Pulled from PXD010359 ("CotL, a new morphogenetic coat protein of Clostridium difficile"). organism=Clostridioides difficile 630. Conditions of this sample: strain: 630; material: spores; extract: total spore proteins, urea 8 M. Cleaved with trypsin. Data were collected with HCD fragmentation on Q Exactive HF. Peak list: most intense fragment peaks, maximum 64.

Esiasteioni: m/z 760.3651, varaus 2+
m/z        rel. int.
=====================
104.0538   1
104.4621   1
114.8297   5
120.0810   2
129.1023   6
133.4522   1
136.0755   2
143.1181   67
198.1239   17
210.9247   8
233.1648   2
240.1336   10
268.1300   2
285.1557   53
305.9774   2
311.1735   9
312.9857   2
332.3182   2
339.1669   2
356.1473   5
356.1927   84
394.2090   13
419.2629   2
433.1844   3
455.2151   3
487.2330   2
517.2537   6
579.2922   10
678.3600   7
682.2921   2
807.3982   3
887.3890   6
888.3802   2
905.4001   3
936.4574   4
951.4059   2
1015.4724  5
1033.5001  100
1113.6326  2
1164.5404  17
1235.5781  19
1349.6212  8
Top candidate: (cam)-LNAMPEEVC(cam)SGKK
Certainty: leaning
Observed mass: 1518.716 Da
Matched peaks: 104.0538 immonium M; 129.1023 y_1-H2O; 143.1181 a_1; 268.1300 b_2-NH3; 285.1557 b_2; 339.1669 b_3-NH3; 356.1473 int(PEE); 356.1927 b_3; 419.2629 y_4; 433.1844 int(C(cam)SGK); 455.2151 int(PEEV); 487.2330 b_4; 517.2537 y_9²⁺; 579.2922 y_5; 678.3600 y_6; 807.3982 y_7; 1033.5001 y_9; 1164.5404 y_10; 1235.5781 y_11; 1349.6212 y_12